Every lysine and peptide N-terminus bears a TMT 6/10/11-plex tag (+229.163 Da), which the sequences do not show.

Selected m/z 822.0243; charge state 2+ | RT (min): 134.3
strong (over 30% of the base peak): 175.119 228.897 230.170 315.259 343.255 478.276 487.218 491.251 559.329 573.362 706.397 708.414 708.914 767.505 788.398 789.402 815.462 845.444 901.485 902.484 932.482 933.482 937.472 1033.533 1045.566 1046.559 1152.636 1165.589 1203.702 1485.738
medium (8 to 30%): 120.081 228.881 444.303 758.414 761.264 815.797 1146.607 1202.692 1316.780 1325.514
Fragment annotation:
* 230.170 = whole tag
* 343.255 = b1
* 767.505 = b5-H2O
* 573.362 = b3
* 315.259 = a1
Likeliest peptide: IVMIVGPTAVGK 45%; or LTQVAQLQKR 10%; or something else 45%
More than one sequence is compatible with the scan.
Likely co-fragmented peptide: ITFDGSSIDGFVR, 2+, precursor 821.94. Ions: y1 175.119, b2 444.303, y4 478.276, b4 706.397, y9 937.472, b9 1165.589

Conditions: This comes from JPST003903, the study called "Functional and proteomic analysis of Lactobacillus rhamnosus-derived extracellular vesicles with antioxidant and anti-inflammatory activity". Sampled organism(s): Lacticaseibacillus rhamnosus. Conditions of this sample: strain: BS-Pro-8 (KCTC 15876BP); material: bacterial vesicles (extracellular vesicles and cell-derived vesicles, pooled); method: TMT 6-plex, nano-LC C18, Orbitrap Exploris 480; tmt channels: extracellular vesicles and cell-derived vesicles. Digested with trypsin. Note that fragmentation was by HCD.